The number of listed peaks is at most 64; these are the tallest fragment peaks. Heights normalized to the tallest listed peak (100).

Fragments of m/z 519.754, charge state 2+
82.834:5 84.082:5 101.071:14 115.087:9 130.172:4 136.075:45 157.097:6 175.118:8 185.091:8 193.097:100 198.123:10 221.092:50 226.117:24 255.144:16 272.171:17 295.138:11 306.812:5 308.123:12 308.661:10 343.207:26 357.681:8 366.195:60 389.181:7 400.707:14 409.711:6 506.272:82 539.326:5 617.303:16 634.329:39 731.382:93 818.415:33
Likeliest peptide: GYSPQYAPR
Estimated confidence: 0.99
Competing matches: none found
Intensity explained: 93%
Cleavages seen: 7 of 8
Precursor neutral mass: 1037.493 Da
Peak annotations:
- 193.097: a2
- 731.382: y6
- 506.272: y4
- 366.195: y6++
- 221.092: b2
- 136.075: imm(Y)
- 634.329: y5
- 818.415: y7
- 343.207: y3
- 226.117: internal PQ
- 272.171: y2
- 617.303: y5-NH3
- 255.144: y2-NH3
- 400.707: y7-H2O++
- 101.071: imm(Q)
- 308.123: b3
- 198.123: internal PQ-CO
- 175.118: y1
- 357.681: y6-NH3++
- 185.091: internal SP
- 389.181: internal PQY
- 157.097: internal SP-CO
- 409.711: y7++

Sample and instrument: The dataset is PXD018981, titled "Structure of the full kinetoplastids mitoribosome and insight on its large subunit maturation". Species in the dataset: Leishmania tarentolae and Trypanosoma cruzi cruzi. The digest was prepared with trypsin. Instrument used: Q Exactive.